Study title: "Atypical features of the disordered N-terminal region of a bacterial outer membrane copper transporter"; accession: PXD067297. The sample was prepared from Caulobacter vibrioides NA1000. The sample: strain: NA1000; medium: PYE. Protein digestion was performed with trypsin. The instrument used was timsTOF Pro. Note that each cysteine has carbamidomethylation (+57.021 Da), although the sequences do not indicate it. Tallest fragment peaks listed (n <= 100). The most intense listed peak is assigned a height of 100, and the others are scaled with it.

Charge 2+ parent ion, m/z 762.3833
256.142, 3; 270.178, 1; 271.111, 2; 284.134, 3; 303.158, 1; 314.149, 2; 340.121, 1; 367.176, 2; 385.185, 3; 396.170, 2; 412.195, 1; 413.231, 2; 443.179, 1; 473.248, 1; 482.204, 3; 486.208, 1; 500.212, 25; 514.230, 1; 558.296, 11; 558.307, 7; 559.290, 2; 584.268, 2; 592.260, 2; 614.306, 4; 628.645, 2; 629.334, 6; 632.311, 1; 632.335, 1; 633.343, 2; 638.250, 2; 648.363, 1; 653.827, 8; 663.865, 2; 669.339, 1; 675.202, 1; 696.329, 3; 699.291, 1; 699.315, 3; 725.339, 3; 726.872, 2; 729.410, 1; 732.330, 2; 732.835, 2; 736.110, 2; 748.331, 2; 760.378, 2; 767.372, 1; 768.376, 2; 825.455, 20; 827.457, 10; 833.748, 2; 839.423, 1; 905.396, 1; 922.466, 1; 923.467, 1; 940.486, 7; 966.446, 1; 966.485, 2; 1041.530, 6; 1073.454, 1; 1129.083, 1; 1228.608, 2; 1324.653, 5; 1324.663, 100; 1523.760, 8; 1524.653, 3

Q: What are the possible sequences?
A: AQPWTDPVAPSQAR
Confidence: 0.99

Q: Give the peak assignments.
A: y12 1324.663, internal PWTD 500.212, y8 825.455, y5 558.296, prec 1523.760, y12-H2O²⁺ 653.827, y9 940.486, y10 1041.530, y6 629.334, y11²⁺ 614.306, internal PWT 385.185, internal PWTDPV 696.329, b6 699.315, y8²⁺ 413.231, internal PWT-H2O 367.176, y13²⁺ 726.872, b9 966.485, internal QPW 412.195, y9-H2O 922.466, y9-NH3 923.467

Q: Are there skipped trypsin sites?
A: There are none.

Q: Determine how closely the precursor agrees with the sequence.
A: The computed m/z is 762.3837; the error is therefore -0.5 ppm.

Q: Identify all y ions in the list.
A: y5, y6, y8, y9, y10, y11, y12 and y13.

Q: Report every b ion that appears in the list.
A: b6 and b9.